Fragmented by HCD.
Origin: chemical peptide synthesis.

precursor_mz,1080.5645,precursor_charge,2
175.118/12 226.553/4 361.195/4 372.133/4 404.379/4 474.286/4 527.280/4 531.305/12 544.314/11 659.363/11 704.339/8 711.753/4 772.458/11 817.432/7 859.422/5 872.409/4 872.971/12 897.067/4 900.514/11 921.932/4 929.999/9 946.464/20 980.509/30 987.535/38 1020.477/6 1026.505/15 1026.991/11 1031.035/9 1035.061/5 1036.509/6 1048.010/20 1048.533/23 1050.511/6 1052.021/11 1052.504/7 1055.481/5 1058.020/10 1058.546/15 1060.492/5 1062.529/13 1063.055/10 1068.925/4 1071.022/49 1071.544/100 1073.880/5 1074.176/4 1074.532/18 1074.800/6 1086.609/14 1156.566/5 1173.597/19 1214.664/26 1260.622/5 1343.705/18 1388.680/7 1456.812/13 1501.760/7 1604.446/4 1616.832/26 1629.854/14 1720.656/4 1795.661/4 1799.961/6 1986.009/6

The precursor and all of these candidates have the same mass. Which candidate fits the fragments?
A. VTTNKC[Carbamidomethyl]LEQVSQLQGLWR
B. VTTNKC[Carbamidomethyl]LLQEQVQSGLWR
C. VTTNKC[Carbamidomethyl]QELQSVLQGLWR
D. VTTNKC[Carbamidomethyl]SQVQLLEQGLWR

Answer: A, VTTNKC[Carbamidomethyl]LEQVSQLQGLWR.

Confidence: 99%
Identified fragments: y1 = 175.118, y2 = 361.195, y3 = 474.286, b5-NH3 = 527.280, y4 = 531.305, b5 = 544.314, y5 = 659.363, b6 = 704.339, y6 = 772.458, b7 = 817.432, y14 2+ = 872.971, y7 = 900.514, y15 2+ = 929.999, b8 = 946.464, y16 2+ = 980.509, y8 = 987.535, y17 2+ = 1031.035, prec-H2O 2+ = 1071.544, b9 = 1074.532, y9 = 1086.609, b10-NH3 = 1156.566, b10 = 1173.597, y10 = 1214.664, b11 = 1260.622, y11 = 1343.705, b12 = 1388.680, y12 = 1456.812, b13 = 1501.760, y13 = 1616.832, b14 = 1629.854, b16 = 1799.961, b17 = 1986.009